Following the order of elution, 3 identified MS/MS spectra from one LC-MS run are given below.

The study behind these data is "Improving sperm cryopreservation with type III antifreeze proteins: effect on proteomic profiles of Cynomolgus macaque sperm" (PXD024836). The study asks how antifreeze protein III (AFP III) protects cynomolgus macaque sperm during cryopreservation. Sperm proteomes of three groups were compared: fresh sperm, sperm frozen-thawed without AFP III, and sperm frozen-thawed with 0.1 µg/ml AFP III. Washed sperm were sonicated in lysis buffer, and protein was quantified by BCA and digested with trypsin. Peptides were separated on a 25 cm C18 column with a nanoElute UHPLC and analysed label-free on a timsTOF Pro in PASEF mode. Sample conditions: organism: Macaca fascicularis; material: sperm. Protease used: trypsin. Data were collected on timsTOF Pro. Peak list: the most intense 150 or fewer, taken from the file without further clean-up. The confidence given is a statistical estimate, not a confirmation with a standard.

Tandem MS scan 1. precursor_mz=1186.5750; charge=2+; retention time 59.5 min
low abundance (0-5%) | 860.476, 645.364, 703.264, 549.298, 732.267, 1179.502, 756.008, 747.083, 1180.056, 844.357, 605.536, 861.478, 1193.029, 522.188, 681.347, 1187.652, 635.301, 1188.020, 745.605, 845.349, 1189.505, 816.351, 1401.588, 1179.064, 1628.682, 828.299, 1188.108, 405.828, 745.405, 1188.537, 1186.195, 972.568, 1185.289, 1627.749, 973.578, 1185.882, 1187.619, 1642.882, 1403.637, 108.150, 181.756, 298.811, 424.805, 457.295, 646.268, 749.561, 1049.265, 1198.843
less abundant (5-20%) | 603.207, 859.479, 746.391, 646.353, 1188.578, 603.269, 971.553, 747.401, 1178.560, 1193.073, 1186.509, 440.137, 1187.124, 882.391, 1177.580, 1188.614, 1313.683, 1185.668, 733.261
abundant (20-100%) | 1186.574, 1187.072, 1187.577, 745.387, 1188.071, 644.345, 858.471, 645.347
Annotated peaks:
ion	m/z
y(6)	644.345
y(7)	745.405
y(8)	858.471
y(9)	971.553
b(3)	440.137
b(4)	603.207
b(6)	844.357
b(11)	1401.588
b(13)	1627.749
a(6)	816.351
precursor-H2O 2+	1177.580
precursor 2+	1186.574
y(6) isotope	645.347
y(6) 2nd isotope	646.353
y(8) isotope	859.479
y(8) 2nd isotope	860.476
y(8) 3rd isotope	861.478
precursor 2+ isotope	1187.072
precursor 2+ 2nd isotope	1187.577
Proposed sequence: YM(ox)EYQLTNENVILTPGPAFR
Estimated confidence: 90%
Runners-up: nothing close
Mass error: -6.9 ppm

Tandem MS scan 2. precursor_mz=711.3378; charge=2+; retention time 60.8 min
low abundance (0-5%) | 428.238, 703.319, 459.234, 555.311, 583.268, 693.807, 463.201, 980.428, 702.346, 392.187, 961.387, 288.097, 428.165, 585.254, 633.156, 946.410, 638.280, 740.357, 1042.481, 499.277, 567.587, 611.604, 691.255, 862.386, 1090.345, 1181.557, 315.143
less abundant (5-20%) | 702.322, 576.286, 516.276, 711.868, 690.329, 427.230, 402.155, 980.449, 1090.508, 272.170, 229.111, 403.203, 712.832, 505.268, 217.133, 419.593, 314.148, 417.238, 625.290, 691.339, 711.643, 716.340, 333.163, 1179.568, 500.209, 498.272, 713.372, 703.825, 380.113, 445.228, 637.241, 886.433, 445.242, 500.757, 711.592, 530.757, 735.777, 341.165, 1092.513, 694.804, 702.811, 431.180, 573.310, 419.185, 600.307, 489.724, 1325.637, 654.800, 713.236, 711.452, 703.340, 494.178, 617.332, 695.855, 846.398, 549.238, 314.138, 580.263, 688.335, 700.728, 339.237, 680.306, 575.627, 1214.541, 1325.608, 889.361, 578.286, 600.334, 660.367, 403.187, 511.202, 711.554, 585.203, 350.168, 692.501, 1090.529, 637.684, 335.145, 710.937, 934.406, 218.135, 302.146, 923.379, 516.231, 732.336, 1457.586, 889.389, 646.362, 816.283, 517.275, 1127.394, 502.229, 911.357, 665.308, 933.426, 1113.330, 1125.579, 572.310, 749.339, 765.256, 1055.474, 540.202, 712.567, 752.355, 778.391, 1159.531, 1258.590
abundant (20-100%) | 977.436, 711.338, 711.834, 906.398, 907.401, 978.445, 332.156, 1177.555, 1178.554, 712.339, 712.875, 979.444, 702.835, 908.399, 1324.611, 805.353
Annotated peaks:
ion	m/z
y(4)	332.156
y(5)	445.242
y(6)	576.286
y(7)	690.329
y(12) 2+	654.800
b(7)	846.398
b(8)	977.436
b(9)	1090.529
b(11)-NH3	1258.590
precursor-H2O 2+	702.346
precursor-NH3 2+	702.835
internal DYRN	549.238
y(4) isotope	333.163
precursor-NH3 2+ isotope	703.340
b(8) isotope	978.445
b(8) 2nd isotope	979.444
b(8) 3rd isotope	980.449
Proposed sequence: ISPDYRNMIGQGA
Estimated confidence: 90%
Runners-up: nothing close
Mass error: -11.1 ppm

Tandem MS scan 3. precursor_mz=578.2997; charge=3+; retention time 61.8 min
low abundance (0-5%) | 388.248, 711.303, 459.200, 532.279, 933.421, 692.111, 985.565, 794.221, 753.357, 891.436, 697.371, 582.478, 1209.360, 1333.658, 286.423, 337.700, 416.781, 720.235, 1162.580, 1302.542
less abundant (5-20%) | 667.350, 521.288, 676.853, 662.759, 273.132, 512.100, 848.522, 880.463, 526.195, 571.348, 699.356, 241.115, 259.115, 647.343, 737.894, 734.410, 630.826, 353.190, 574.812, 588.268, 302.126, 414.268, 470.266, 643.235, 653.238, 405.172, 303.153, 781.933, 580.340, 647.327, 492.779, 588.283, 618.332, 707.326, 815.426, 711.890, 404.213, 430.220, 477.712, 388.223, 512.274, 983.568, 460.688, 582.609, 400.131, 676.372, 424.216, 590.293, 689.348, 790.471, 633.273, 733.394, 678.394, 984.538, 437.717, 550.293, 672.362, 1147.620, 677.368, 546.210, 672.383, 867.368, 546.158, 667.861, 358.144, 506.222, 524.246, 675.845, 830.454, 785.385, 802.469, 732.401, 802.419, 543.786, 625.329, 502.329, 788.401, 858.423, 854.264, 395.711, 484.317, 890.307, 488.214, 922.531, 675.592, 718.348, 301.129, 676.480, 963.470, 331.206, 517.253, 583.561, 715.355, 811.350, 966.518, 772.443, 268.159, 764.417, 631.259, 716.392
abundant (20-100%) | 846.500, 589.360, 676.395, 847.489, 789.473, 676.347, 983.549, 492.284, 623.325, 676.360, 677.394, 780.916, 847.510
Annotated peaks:
ion	m/z
y(4)	502.329
y(5)	589.360
y(6)	676.395
y(7)	789.473
y(8)	846.500
y(9)	983.568
y(9) 2+	492.284
y(11) 2+	647.343
y(12) 2+	675.845
y(13) 2+	732.401
y(14) 2+	780.916
y(4)-H2O	484.317
y(5)-H2O	571.348
y(7)-NH3	772.443
y(9)-NH3	966.518
y(12)-NH3	1333.658
y(12)-NH3 2+	667.350
internal PLGFYH	715.355
y(7) isotope	790.471
y(8) isotope	847.510
Proposed sequence: DGPLGFYHGLSSTLLR
Estimated confidence: 99%
Runners-up: nothing close
Mass error: -9.9 ppm